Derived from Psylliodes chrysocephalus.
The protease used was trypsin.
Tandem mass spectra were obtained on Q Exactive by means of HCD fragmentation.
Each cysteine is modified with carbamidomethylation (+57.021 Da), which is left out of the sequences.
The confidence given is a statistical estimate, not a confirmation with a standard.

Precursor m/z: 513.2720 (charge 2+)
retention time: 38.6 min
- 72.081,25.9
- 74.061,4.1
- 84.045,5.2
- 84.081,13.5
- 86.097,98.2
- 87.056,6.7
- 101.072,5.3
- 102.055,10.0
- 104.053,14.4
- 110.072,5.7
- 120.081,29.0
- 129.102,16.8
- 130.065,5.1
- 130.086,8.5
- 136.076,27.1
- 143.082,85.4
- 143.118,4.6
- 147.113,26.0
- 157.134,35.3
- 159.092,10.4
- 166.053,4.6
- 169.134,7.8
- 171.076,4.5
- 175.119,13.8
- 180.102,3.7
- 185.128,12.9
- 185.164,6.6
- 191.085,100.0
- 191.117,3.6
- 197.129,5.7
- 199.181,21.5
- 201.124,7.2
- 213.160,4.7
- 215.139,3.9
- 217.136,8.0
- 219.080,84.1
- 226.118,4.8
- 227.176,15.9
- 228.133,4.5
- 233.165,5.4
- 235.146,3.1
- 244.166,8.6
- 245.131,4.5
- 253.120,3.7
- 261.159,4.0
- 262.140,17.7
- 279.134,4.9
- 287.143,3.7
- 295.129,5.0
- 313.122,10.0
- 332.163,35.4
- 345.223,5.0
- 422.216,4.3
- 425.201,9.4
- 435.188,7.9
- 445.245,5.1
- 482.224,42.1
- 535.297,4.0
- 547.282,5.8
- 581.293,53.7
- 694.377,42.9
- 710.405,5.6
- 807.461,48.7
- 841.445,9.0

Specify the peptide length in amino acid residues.
A total of 9 residues.

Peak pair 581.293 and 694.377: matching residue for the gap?
gap=113.084; residue=leucine or isoleucine (L/I); residue mass=113.084

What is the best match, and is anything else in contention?
1) SMLLVGYDK (99%)

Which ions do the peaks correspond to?
  72.081 imm. V
  84.081 imm. K-NH3
  86.097 imm. L/I
  104.053 imm. M
  129.102 y1-H2O
  130.086 y1-NH3
  136.076 imm. Y
  147.113 y1
  185.164 int LV-CO
  191.085 a2
  199.181 int LL-CO
  213.160 int LV
  217.136 int ML-CO
  219.080 b2
  227.176 int LL
  245.131 int ML
  262.140 y2
  332.163 b3
  425.201 y3
  435.188 int VGYD
  445.245 b4
  482.224 y4
  581.293 y5
  694.377 y6
  807.461 y7